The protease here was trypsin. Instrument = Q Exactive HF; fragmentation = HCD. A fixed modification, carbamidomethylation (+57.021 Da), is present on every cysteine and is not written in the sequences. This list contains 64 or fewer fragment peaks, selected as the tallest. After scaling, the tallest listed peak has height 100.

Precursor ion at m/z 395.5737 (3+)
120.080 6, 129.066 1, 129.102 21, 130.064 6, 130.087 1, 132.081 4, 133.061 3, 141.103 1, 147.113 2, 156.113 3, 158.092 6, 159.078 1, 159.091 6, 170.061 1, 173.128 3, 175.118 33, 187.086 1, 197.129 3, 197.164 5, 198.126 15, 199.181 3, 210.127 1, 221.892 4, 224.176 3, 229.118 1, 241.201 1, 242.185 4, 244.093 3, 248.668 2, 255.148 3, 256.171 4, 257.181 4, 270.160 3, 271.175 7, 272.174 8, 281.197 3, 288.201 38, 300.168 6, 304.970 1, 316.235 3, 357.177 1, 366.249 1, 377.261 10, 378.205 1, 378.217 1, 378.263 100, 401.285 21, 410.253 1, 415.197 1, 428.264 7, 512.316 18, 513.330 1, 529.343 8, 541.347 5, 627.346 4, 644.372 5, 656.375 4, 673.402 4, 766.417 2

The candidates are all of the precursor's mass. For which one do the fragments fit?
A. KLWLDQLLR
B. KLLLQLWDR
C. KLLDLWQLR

KLWLDQLLR, option A. The b and y ion matches total 10 for A, 2 for B and 3 for C.

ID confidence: 99%
Peak labels: [(158.092, "y1-17"), (159.091, "W immonium"), (175.118, "y1"), (224.176, "b2-18"), (229.118, "int. LD"), (242.185, "b2"), (244.093, "int. DQ"), (271.175, "b4^2"), (272.174, "int. LW-28"), (288.201, "y2"), (300.168, "int. LW"), (357.177, "int. LDQ"), (401.285, "y3"), (410.253, "b3-18"), (415.197, "int. WLD"), (428.264, "b3"), (512.316, "y4-17"), (529.343, "y4"), (541.347, "b4"), (627.346, "y5-17"), (644.372, "y5"), (656.375, "b5"), (766.417, "b6-18")]